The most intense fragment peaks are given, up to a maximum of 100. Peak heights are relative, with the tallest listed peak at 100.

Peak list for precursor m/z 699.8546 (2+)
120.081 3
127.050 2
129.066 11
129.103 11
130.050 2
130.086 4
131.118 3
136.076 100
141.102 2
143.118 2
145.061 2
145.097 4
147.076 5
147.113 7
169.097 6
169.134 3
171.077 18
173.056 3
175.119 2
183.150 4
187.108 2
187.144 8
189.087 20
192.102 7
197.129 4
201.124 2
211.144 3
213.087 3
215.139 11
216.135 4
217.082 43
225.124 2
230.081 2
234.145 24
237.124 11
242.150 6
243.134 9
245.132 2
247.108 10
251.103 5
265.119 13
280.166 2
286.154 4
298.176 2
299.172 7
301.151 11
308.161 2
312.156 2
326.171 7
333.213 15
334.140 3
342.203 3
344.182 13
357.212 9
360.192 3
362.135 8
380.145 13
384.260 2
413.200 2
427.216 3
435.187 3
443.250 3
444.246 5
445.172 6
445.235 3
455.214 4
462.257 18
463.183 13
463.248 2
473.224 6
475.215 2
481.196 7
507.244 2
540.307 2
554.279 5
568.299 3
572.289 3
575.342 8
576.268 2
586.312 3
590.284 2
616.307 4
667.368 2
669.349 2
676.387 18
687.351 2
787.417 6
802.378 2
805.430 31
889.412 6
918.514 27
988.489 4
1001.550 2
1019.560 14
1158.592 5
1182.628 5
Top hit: TDYTLETIEVSK
Confidence: 99%
Also possible: -
Calculated monoisotopic mass: 1397.6926 Da | Precursor mass error: +1.5 ppm | Share of listed intensity explained: 71% | Bond coverage: 10 of 11 | From protein: Low-density lipoprotein receptor-related protein 2 (Lrp2, A2ARV4) | Protein's organism: Mus musculus | Cleavage: one end was not made by the enzyme
Fragment ions:
* 129.103 = y1-H2O
* 130.086 = y1-NH3
* 136.076 = Y immonium
* 147.113 = y1
* 169.097 = int. VS-H2O
* 187.108 = int. VS
* 187.144 = int. TL-CO
* 189.087 = a2
* 197.129 = int. TL-H2O
* 215.139 = int. TL
* 216.135 = y2-H2O
* 217.082 = b2
* 225.124 = int. LE-H2O
* 234.145 = y2
* 237.124 = int. YT-CO
* 243.134 = int. LE
* 247.108 = int. YT-H2O
* 265.119 = int. YT
* 326.171 = int. TLE-H2O
* 333.213 = y3
* 342.203 = int. IEV
* 344.182 = int. TLE
* 362.135 = b3-H2O
* 380.145 = b3
* 443.250 = int. TIEV
* 444.246 = y4-H2O
* 462.257 = y4
* 463.183 = b4-H2O
* 473.224 = int. ETIE
* 481.196 = b4
* 507.244 = int. YTLE
* 575.342 = y5
* 576.268 = b5-H2O
* 676.387 = y6
* 787.417 = y7-H2O
* 805.430 = y7
* 918.514 = y8
* 1001.550 = y9-H2O
* 1019.560 = y9
* 1182.628 = y10

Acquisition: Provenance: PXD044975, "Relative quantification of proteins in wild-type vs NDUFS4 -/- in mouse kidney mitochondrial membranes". Biological source: Mus musculus. Protease: trypsin. Spectra were recorded on Q Exactive HF using HCD fragmentation.